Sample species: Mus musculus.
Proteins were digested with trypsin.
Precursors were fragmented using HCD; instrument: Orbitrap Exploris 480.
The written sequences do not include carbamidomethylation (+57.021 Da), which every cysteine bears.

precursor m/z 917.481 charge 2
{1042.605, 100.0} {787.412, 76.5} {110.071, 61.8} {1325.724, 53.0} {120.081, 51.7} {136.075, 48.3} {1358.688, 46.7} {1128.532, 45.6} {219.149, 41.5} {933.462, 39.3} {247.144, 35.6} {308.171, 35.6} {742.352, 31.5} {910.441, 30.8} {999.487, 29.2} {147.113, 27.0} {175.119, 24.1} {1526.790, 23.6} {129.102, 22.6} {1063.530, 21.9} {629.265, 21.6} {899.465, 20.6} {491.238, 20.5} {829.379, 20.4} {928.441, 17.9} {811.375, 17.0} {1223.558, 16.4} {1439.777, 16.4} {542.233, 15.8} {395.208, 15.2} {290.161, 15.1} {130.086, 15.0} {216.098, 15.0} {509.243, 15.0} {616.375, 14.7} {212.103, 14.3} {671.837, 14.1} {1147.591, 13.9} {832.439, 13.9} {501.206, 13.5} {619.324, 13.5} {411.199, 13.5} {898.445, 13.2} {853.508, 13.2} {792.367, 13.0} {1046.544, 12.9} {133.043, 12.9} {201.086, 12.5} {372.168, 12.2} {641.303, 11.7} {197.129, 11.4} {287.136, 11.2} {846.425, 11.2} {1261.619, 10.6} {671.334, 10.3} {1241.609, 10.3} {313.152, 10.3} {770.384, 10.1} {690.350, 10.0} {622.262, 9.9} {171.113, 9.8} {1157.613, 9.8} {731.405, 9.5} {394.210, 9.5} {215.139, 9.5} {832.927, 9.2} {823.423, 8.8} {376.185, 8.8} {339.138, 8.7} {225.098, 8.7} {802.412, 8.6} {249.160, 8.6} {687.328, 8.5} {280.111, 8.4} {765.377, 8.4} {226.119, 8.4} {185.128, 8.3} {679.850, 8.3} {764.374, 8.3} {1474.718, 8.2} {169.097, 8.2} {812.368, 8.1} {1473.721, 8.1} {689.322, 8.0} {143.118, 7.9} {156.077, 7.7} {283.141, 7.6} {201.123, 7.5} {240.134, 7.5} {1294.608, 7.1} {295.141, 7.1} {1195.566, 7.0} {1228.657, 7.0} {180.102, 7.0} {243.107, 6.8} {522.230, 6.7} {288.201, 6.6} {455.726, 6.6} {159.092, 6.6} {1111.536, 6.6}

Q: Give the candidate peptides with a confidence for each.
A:
- AVHSNPADPALWSLLSR | very high, 99%

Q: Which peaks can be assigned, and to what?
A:
175.119 → y1
1042.605 → y9
1157.613 → y10
1228.657 → y11
1325.724 → y12
1439.777 → y13
1526.790 → y14
832.439 → y15^2+
171.113 → b2
308.171 → b3
395.208 → b4
509.243 → b5
792.367 → b8
823.423 → y15-H2O^2+
290.161 → b3-H2O
491.238 → b5-H2O
1241.609 → b12-H2O
143.118 → a2
764.374 → a8
283.141 → int(NPA)
110.071 → imm H
159.092 → imm W
Probable second peptide in the scan: AYHEQLSVAEITNACFEPANQMVK, 3+, precursor 917.43. Ions: y1 147.113, b3 372.168, b4 501.206, y5 619.324, b5 629.265, b6 742.352, y7 787.412, b7 829.379, b9 999.487, y9 1063.530, b10 1128.532, y10 1223.558